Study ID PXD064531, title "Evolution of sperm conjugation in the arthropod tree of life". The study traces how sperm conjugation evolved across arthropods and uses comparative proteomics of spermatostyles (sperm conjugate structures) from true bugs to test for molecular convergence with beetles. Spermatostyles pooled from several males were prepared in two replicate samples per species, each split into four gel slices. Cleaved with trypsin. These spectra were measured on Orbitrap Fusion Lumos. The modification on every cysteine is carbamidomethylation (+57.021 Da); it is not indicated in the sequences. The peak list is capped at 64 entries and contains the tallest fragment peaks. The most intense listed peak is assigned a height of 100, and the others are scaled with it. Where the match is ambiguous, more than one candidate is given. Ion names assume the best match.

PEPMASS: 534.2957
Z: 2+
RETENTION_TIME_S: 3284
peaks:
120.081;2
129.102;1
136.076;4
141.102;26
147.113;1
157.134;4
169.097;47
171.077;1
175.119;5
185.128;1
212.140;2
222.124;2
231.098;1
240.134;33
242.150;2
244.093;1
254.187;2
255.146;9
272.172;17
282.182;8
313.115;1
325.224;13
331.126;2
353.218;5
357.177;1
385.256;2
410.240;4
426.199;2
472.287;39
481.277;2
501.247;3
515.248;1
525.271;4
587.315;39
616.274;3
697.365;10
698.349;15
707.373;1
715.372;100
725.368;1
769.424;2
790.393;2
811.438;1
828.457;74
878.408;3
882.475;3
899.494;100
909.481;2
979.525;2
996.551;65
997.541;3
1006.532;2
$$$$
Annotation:
175.119 → y1
272.172 → y2
385.256 → y3
472.287 → y4
587.315 → y5
715.372 → y6
828.457 → y7
899.494 → y8
996.551 → y9
169.097 → b2
240.134 → b3
353.218 → b4
481.277 → b5
255.146 → y2-NH3
697.365 → y6-H2O
698.349 → y6-NH3
811.438 → y7-NH3
882.475 → y8-NH3
979.525 → y9-NH3
222.124 → b3-H2O
141.102 → a2
212.140 → a3
325.224 → a4
157.134 → internal AI-CO
185.128 → internal AI
242.150 → internal IQ
244.093 → internal QD
282.182 → internal PAI
313.115 → internal QDS-H2O
331.126 → internal QDS
357.177 → internal IQD
410.240 → internal PAIQ
525.271 → internal PAIQD
Suggested sequence: APAIQDSIPR (99%)
Formula: C46H78N14O15
Precursor error: -0.2 ppm
Intensity explained: 94%
Bond coverage: 9 of 9
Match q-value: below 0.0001